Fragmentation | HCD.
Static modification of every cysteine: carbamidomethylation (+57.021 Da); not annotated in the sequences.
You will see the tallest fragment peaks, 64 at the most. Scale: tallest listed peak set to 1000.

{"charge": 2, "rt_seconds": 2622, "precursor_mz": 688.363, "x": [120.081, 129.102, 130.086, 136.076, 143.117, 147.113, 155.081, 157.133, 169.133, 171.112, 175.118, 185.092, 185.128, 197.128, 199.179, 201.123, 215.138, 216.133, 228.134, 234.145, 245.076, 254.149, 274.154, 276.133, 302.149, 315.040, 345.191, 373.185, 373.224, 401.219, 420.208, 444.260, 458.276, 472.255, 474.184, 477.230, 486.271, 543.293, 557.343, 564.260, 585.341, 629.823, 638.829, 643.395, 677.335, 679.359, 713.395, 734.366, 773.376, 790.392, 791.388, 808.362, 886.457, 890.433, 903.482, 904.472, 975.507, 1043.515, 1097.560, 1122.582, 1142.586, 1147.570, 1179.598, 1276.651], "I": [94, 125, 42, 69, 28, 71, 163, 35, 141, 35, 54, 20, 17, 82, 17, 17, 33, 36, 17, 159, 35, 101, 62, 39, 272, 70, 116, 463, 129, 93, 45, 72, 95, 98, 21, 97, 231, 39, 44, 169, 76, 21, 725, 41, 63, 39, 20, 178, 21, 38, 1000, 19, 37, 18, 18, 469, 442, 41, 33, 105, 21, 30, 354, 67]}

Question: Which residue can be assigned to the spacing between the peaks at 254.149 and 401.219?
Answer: A gap of 147.070 fits phenylalanine (F), residue mass 147.068.

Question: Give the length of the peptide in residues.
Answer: Length: 15 residues.

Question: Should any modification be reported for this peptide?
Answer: No, there is none to report.

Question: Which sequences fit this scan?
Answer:
1. VPGFAIGGLSGGESK, probability 0.99

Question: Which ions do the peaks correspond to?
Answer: 120.081 -> F immonium; 129.102 -> y1-H2O; 130.086 -> y1-NH3; 143.117 -> internal IG-CO; 147.113 -> y1; 155.081 -> internal PG; 157.133 -> internal AI-CO; 169.133 -> a2; 171.112 -> internal IG; 185.128 -> internal AI; 197.128 -> b2; 201.123 -> internal LS; 216.133 -> y2-H2O; 228.134 -> internal IGG; 234.145 -> y2; 254.149 -> b3; 276.133 -> internal GFA; 302.149 -> internal PGF; 373.185 -> internal PGFA; 373.224 -> a4; 401.219 -> b4; 420.208 -> y4; 444.260 -> a5; 472.255 -> b5; 477.230 -> y5; 486.271 -> internal PGFAI; 543.293 -> internal PGFAIG; 557.343 -> a6; 564.260 -> y6; 585.341 -> b6; 629.823 -> y14-H2O++; 638.829 -> y14++; 679.359 -> precursor-H2O++; 734.366 -> y8; 773.376 -> y9-H2O; 791.388 -> y9; 886.457 -> y10-H2O; 904.472 -> y10; 975.507 -> y11; 1122.582 -> y12; 1142.586 -> b13; 1179.598 -> y13; 1276.651 -> y14

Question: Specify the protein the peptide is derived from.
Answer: Queuine tRNA-ribosyltransferase catalytic subunit 1 (QTRT1, Q9BXR0), residues 222 to 236.

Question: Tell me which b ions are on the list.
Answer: b2, b3, b4, b5, b6 and b13.